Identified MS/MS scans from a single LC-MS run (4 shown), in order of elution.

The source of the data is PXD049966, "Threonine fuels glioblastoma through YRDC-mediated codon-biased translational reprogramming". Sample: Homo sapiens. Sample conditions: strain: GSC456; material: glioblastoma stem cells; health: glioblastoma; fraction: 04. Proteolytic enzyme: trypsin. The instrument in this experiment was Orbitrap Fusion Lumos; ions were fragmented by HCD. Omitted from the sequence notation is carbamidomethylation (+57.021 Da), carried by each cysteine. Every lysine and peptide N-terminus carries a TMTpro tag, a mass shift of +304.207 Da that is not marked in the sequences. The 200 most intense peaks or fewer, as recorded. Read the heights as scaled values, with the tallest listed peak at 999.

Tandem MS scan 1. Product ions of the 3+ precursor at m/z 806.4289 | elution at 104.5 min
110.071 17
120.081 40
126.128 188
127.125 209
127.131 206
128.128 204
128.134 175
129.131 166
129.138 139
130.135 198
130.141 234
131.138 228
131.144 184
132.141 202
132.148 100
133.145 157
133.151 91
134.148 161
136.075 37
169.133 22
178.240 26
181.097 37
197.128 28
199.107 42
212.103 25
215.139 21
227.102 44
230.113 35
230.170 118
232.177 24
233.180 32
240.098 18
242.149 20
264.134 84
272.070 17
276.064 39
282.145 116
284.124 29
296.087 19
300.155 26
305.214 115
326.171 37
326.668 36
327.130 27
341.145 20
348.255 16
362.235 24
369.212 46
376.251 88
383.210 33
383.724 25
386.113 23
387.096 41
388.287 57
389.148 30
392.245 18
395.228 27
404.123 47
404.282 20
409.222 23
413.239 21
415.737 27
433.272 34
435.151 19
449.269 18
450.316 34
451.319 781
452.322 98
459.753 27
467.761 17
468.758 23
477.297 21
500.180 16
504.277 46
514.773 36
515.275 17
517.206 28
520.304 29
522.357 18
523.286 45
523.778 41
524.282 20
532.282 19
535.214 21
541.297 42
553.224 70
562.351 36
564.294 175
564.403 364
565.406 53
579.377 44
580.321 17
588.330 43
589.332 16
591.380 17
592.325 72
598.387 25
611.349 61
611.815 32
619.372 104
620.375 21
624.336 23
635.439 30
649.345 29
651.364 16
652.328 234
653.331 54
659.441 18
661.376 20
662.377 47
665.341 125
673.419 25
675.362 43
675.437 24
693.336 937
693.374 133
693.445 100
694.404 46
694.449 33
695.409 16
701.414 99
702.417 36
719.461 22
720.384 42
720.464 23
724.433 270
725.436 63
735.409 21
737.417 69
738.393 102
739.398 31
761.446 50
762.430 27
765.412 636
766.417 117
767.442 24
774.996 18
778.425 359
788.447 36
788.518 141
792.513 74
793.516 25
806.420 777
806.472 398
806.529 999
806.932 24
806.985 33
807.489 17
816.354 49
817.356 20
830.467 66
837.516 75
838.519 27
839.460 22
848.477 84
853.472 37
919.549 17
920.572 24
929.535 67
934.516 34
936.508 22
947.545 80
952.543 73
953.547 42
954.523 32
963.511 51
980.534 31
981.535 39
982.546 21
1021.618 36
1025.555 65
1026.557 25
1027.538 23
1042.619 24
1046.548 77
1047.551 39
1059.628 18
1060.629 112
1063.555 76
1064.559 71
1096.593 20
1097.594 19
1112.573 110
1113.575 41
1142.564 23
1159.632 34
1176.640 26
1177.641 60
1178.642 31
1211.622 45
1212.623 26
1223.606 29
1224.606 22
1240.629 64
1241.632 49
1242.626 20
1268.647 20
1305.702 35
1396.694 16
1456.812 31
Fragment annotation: 126.13 reporter | 127.13 reporter | 127.13 reporter | 128.13 reporter | 128.13 reporter | 129.13 reporter | 129.14 reporter | 130.14 reporter | 130.14 reporter | 131.14 reporter | 131.14 reporter | 132.14 reporter | 132.15 reporter | 133.15 reporter | 133.15 reporter | 134.15 reporter | 282.15 int PTT-18 | 300.16 int PTT | 305.21 intact tag | 348.26 a(1) | 376.25 b(1) | 389.15 int CDL | 404.12 int QCD | 413.24 int IPTT | 451.32 y(1) | 452.32 y(1) isotope | 517.21 int IQCD | 523.29 b(2) | 541.30 int PTTIQ | 564.40 y(2) | 565.41 y(2) isotope | 588.33 b(3)-64 | 589.33 b(3)-64 isotope | 611.82 y(7)-18^2+ | 624.34 a(3) | 652.33 b(3) | 653.33 b(3) isotope | 701.41 b(4)-64 | 702.42 b(4)-64 isotope | 724.43 y(3) | 725.44 y(3) isotope | 737.42 a(4) | 765.41 b(4) | 766.42 b(4) isotope | 837.52 y(4) | 838.52 y(4) isotope | 952.54 y(5) | 953.55 y(5) isotope | 963.51 b(6) | 1046.55 b(7)-18 | 1047.55 b(7)-18 isotope | 1112.57 y(6) | 1113.58 y(6) isotope | 1159.63 b(8)-18 | 1177.64 b(8) | 1178.64 b(8) isotope | 1223.61 y(7)-17 | 1224.61 y(7)-17 isotope | 1240.63 y(7) | 1241.63 y(7) isotope | 1242.63 y(7) 2nd isotope | 1305.70 b(9)
Match: AM[+15.9949]EIPTTIQCDLCLK (confidence 99%)
Calculated mass: 2416.2661 Da | Precursor mass error: -0.5 ppm | Organism: Homo sapiens

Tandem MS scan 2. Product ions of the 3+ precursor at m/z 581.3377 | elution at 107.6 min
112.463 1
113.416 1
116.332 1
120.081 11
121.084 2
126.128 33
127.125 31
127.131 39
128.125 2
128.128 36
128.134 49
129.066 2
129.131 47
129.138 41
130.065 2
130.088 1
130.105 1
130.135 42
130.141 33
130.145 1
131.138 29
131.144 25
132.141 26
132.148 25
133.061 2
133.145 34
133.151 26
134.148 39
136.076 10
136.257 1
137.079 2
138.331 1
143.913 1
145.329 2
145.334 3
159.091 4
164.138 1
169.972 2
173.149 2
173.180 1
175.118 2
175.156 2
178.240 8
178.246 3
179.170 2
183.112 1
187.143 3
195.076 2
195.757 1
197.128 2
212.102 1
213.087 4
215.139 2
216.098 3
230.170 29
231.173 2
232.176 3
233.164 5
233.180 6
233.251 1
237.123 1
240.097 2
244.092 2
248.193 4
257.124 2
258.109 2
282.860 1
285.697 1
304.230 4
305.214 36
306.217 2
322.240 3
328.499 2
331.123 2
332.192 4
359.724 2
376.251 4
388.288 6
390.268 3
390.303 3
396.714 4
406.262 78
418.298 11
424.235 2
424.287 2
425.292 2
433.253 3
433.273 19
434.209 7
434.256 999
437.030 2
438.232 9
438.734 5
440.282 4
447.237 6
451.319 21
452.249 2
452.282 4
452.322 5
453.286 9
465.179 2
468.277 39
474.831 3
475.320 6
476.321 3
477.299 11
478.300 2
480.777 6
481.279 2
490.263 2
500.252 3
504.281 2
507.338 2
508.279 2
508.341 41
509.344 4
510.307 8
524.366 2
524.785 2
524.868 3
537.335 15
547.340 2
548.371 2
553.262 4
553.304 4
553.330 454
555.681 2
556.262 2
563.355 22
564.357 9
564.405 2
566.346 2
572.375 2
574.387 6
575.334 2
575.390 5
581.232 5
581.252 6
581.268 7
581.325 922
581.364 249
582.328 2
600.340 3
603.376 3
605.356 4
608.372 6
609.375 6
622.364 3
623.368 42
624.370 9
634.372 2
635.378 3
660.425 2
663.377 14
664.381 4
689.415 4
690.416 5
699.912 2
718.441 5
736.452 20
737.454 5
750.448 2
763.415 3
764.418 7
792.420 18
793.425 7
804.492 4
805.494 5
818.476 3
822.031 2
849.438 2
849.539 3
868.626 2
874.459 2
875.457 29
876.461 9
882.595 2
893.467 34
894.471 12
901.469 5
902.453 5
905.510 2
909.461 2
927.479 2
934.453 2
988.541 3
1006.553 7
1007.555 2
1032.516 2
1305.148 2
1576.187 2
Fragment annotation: 126.13 reporter | 127.13 reporter | 127.13 reporter | 128.13 reporter | 128.13 reporter | 128.13 reporter | 129.13 reporter | 129.14 reporter | 130.14 reporter | 130.14 reporter | 130.15 reporter | 131.14 reporter | 131.14 reporter | 132.14 reporter | 132.15 reporter | 133.15 reporter | 133.15 reporter | 134.15 reporter | 159.09 W immonium | 305.21 intact tag | 306.22 intact tag isotope | 359.72 y(4)-18^2+ | 376.25 b(1) | 451.32 y(1) | 452.32 y(1) isotope | 477.30 b(2) | 478.30 b(2) isotope | 508.34 y(2) | 509.34 y(2) isotope | 575.33 p-18^3+ | 605.36 y(3)-18 | 623.37 y(3) | 624.37 y(3) isotope | 635.38 a(3) | 663.38 b(3) | 664.38 b(3) isotope | 718.44 y(4)-18 | 736.45 y(4) | 737.45 y(4) isotope | 792.42 b(4) | 793.43 b(4) isotope | 849.54 y(5) | 875.46 b(5)-18 | 876.46 b(5)-18 isotope | 893.47 b(5) | 894.47 b(5) isotope | 988.54 b(6)-18 | 1006.55 b(6) | 1007.56 b(6) isotope
Match: ATWETILDGK (confidence 90%)
Calculated mass: 1740.9907 Da | Precursor mass error: +0.3 ppm | Organism: Homo sapiens

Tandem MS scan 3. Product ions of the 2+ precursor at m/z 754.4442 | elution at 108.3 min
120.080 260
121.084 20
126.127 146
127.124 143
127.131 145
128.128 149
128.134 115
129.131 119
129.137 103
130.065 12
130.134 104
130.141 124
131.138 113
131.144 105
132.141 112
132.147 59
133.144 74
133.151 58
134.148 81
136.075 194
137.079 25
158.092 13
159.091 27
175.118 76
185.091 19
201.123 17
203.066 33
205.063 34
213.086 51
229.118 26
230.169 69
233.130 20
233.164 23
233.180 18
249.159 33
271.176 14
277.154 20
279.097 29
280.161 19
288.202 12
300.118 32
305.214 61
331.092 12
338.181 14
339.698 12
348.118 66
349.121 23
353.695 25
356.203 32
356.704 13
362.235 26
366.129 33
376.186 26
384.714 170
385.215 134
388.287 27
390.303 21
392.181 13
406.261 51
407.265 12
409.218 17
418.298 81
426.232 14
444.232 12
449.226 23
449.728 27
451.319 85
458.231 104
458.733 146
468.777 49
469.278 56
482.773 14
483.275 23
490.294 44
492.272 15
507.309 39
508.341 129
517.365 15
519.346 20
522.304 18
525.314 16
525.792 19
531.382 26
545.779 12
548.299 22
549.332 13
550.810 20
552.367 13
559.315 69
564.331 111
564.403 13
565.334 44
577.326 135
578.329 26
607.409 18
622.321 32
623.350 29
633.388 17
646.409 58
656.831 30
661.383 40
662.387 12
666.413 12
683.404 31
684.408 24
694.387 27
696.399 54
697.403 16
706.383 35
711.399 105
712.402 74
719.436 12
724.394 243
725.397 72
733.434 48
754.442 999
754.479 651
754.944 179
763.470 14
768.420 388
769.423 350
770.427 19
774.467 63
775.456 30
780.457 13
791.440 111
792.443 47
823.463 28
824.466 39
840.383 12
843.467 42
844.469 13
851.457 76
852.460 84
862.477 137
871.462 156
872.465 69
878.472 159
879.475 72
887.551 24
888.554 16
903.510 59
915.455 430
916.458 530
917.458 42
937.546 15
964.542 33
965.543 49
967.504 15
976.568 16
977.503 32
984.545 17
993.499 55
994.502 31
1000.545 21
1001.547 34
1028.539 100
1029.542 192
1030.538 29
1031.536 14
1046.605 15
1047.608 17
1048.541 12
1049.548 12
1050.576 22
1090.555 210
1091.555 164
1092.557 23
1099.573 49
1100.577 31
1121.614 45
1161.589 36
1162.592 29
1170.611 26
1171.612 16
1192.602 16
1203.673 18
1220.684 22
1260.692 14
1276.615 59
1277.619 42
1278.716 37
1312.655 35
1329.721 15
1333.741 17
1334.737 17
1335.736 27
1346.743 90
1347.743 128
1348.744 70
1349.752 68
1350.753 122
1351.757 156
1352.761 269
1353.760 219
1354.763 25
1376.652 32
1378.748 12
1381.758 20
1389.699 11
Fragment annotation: 120.08 F immonium | 121.08 F immonium isotope | 126.13 reporter | 127.12 reporter | 127.13 reporter | 128.13 reporter | 128.13 reporter | 129.13 reporter | 129.14 reporter | 130.13 reporter | 130.14 reporter | 131.14 reporter | 131.14 reporter | 132.14 reporter | 132.15 reporter | 133.14 reporter | 133.15 reporter | 134.15 reporter | 158.09 y(1)-17 | 175.12 y(1) | 271.18 y(2)-17 | 288.20 y(2) | 305.21 intact tag | 390.30 a(1) | 418.30 b(1) | 531.38 b(2) | 646.41 b(3) | 733.43 y(6) | 754.44 p^2+ | 754.94 p^2+ isotope | 775.46 b(4) | 862.48 y(7) | 903.51 b(5) | 977.50 y(8) | 1050.58 b(6) | 1121.61 b(7) | 1220.68 b(8)
Match: LLDEQFAVLR (confidence 90%)
Calculated mass: 1506.8731 Da | Precursor mass error: +0.5 ppm | Organism: Homo sapiens

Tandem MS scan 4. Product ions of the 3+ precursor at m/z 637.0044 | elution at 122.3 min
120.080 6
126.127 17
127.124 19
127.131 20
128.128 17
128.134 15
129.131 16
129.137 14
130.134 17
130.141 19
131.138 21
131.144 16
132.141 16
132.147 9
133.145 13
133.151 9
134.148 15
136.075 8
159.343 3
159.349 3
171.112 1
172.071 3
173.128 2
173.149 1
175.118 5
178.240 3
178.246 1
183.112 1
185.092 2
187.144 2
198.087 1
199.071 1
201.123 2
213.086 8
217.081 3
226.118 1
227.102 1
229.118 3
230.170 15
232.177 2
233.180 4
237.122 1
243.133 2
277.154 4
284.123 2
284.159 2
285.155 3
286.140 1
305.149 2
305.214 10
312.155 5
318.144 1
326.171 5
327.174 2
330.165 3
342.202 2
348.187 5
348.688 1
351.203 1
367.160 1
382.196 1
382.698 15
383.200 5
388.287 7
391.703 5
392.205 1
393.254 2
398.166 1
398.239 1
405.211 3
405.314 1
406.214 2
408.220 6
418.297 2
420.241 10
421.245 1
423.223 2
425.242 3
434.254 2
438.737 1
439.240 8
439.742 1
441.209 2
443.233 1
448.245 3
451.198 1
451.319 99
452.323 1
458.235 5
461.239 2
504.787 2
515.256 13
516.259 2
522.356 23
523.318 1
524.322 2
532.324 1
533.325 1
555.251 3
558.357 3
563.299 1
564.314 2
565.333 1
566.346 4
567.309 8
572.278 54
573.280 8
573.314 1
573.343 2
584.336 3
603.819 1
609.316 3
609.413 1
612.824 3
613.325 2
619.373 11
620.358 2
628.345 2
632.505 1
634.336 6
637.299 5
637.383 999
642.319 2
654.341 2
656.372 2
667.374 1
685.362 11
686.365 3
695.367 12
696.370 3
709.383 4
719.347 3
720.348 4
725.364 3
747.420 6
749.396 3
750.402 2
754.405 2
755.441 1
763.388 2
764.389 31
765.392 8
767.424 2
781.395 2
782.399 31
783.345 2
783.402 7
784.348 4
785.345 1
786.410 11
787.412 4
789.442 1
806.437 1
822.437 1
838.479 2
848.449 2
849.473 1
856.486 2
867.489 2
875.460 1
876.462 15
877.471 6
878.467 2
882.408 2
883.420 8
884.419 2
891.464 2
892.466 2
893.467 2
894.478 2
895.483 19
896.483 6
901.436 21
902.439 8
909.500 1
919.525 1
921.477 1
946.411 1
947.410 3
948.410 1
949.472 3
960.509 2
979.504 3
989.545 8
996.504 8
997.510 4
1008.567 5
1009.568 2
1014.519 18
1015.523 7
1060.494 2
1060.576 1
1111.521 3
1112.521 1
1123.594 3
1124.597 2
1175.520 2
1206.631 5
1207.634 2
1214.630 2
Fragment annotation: 120.08 F immonium | 126.13 reporter | 127.12 reporter | 127.13 reporter | 128.13 reporter | 128.13 reporter | 129.13 reporter | 129.14 reporter | 130.13 reporter | 130.14 reporter | 131.14 reporter | 131.14 reporter | 132.14 reporter | 132.15 reporter | 133.15 reporter | 133.15 reporter | 134.15 reporter | 171.11 int LG | 173.13 int SI-28 | 175.12 y(1) | 183.11 int SI-18 | 199.07 int DT-18 | 201.12 int SI | 217.08 int DT | 229.12 int LD | 284.12 int PGE | 305.21 intact tag | 312.16 int LDT-18 | 330.17 int LDT | 342.20 int ILD | 420.24 b(1) | 421.25 b(1) isotope | 441.21 y(4)-17 | 458.24 y(4) | 515.26 y(5) | 516.26 y(5) isotope | 555.25 y(6)-17 | 567.31 b(2) | 572.28 y(6) | 573.28 y(6) isotope | 667.37 a(3) | 685.36 y(7) | 686.37 y(7) isotope | 695.37 b(3) | 696.37 b(3) isotope | 754.41 a(4) | 764.39 b(4)-18 | 765.39 b(4)-18 isotope | 782.40 b(4) | 783.40 b(4) isotope | 786.41 y(8) | 787.41 y(8) isotope | 867.49 a(5) | 883.42 y(9)-18 | 884.42 y(9)-18 isotope | 895.48 b(5) | 896.48 b(5) isotope | 901.44 y(9) | 902.44 y(9) isotope | 996.50 y(10)-18 | 997.51 y(10)-18 isotope | 1008.57 b(6) | 1009.57 b(6) isotope | 1014.52 y(10) | 1015.52 y(10) isotope | 1123.59 b(7) | 1124.60 b(7) isotope | 1206.63 b(8)-18 | 1207.63 b(8)-18 isotope | 1214.63 y(12)
Match: DFQSILDTLGGPGER (confidence 99%)
Calculated mass: 1907.9913 Da | Precursor mass error: +0.0 ppm | Organism: Homo sapiens